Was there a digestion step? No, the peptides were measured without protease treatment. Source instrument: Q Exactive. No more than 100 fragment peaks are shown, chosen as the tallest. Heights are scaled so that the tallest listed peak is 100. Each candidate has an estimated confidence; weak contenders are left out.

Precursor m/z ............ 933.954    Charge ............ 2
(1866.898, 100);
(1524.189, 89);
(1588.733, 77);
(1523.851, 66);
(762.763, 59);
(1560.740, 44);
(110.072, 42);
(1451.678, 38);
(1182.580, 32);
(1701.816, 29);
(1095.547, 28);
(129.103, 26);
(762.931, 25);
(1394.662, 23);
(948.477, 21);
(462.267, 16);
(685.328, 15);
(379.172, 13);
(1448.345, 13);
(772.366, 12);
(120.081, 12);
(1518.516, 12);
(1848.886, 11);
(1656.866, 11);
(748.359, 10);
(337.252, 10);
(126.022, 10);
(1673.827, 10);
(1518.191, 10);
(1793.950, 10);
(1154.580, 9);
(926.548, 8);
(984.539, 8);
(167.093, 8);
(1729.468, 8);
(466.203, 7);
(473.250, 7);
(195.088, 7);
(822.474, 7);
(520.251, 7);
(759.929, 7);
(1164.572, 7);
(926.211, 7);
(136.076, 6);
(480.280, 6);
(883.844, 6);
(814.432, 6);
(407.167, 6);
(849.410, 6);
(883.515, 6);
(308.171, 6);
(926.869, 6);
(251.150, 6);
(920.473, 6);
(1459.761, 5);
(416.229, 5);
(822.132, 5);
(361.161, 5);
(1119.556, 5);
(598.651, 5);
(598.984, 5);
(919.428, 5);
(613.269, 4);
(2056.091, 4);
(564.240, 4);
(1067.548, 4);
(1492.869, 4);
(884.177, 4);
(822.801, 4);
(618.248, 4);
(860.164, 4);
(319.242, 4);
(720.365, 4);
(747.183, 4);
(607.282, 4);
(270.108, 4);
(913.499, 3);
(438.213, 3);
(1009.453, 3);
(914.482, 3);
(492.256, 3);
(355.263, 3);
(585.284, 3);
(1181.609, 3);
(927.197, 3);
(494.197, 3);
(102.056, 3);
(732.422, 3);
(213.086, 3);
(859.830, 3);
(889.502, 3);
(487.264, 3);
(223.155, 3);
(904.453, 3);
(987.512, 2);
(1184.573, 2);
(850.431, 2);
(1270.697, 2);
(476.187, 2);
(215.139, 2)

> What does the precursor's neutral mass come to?
1865.893 Da, the result of (m/z minus 1.00728) times 2.

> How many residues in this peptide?
16 residues in total.

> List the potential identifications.
- [Acetyl]-SYDRAITVFSPDGHLF	0.99

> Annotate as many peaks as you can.
416.23 y3 +HLF, 473.25 y4 +G, 685.33 y6 +PD, 772.37 y7 +S, 919.43 y8 +F, 1119.56 y10 +TV, 1459.76 y13 +RAI, 564.24 b4, 748.36 b6 +AI, 849.41 b7 +T, 948.48 b8 +V, 1095.55 b9 +F, 1182.58 b10 +S, 1394.66 b12 +PD, 1451.68 b13 +G, 1588.73 b14 +H, 1701.82 b15 +L, 618.25 b5-NH3, 1164.57 b10-H2O, 102.06 a1, 720.37 a6, 1067.55 a9, 1154.58 a10, 1560.74 a14, 1673.83 a15, 1866.90 precursor, 270.11 internal PDG, 308.17 internal GHL, 407.17 internal PDGH, 520.25 internal PDGHL, 110.07 imm(H), 120.08 imm(F), 136.08 imm(Y)

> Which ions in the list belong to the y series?
y3, y4, y6, y7, y8, y10 and y13.

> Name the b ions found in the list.
b4, b6, b7, b8, b9, b10, b12, b13, b14 and b15.